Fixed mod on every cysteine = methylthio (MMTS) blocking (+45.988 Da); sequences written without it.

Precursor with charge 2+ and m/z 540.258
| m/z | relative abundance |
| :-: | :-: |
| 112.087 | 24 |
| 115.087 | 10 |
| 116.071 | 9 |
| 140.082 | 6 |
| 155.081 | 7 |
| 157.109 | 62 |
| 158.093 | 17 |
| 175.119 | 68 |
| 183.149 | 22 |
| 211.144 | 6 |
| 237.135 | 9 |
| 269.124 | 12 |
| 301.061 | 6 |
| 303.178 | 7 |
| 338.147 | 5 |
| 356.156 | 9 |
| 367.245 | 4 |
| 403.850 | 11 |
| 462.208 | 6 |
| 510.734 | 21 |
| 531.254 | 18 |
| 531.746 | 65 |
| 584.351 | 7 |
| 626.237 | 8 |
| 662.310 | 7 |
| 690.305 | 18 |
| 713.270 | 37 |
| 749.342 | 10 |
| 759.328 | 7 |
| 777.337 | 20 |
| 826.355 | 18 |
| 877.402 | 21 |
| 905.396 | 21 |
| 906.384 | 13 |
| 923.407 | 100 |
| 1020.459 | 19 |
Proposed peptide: RPISSCSQR, probability 99%
Mods: only the fixed ones
Chemical formula: C41H74N16O14S2
Calculated monoisotopic mass: 1078.5012 Da
Intensity explained: 83%
Backbone bonds with an ion: 7 of 8
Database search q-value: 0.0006
Observed mass: 1078.501 Da
Order not fixed by the main ion series: S5-C6
Ion assignments: 923.407 y8 | 175.119 y1 | 531.746 p-NH3²⁺ | 157.109 y1-H2O | 713.270 y6 | 112.087 imm. R-NH3 | 183.149 internal PI-CO | 905.396 b8 | 877.402 a8 | 777.337 b7 | 826.355 y7 | 690.305 b6 | 531.254 p-H2O²⁺ | 158.093 y1-NH3 | 906.384 y8-NH3 | 749.342 a7 | 237.135 b2-NH3 | 626.237 y5 | 759.328 b7-H2O | 662.310 a6 | 303.178 y2 | 211.144 internal PI | 462.208 y8²⁺ | 367.245 b3

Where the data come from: Organisms in this study: Caenorhabditis elegans and Homo sapiens. Anti-HA co-immunoprecipitation proteomics to find interaction partners of the membrane fluidity regulators AdipoR2 (HA-tagged, stably expressed in HEK293 cells, with or without palmitic acid) and its C. elegans homolog PAQR-2 (endogenously HA-tagged). Tagged samples were compared with untagged controls in two independent rounds per organism. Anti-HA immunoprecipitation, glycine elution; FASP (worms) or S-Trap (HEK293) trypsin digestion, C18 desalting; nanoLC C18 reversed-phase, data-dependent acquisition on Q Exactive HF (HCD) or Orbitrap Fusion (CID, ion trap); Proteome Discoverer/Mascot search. Conditions of this sample: material: whole worms; extract: anti-HA immunoprecipitate; method: Q Exactive HF, HCD. Digestion of the proteins employed trypsin. Fragmentation by HCD.